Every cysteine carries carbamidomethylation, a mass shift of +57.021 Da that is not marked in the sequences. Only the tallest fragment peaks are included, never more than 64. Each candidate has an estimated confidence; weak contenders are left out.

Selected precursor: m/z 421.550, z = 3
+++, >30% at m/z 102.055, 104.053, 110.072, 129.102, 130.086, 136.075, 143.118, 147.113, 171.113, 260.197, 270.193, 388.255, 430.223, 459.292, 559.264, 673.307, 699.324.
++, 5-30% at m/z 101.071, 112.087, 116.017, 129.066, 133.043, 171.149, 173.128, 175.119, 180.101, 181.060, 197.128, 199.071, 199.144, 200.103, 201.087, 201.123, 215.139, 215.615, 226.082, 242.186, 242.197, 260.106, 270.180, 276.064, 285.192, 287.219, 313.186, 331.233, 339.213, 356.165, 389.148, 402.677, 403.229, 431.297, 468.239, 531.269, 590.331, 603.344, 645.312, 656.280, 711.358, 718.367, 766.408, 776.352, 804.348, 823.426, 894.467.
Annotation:
147.11	y1+ +K
260.20	y2+ +L
331.23	y3+ +A
388.26	y4+ +G
459.29	y5+ +A
590.33	y6+ +M
270.19	b2+ +RL
430.22	b3+ +C
215.62	b3++
559.26	b4+ +E
673.31	b5+ +N
804.35	b6+ +M
402.68	b6++
129.10	y1-H2O+
130.09	y1-NH3+
242.19	y2-H2O+
656.28	b5-NH3+
242.20	a2+
531.27	a4+
645.31	a5+
776.35	a6+
101.07	int AG-CO
129.07	int AG
200.10	int AGA
260.11	int MAG
313.19	int AGAL
102.06	E immonium
104.05	M immonium
112.09	R-NH3 immonium
133.04	C(cam) immonium
Possible peptides:
#1 RLCENMAGALK [confident]
Modified residues: only the fixed ones | Chemical formula: C51H91N17O16S2 | Calculated mass: 1261.6271 Da | Share of listed intensity explained: 58% | Bonds covered: 9 of 10

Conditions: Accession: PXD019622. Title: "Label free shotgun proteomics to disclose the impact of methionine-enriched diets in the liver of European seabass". Sampled organism(s): Dicentrarchus labrax. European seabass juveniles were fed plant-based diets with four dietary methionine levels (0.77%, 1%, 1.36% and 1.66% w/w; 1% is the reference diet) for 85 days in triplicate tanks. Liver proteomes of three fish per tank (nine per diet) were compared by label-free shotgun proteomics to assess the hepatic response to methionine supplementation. Recorded for this sample: material: liver; time: 85 days of feeding. For digestion, trypsin was used. Mass spectrometer used: Q Exactive.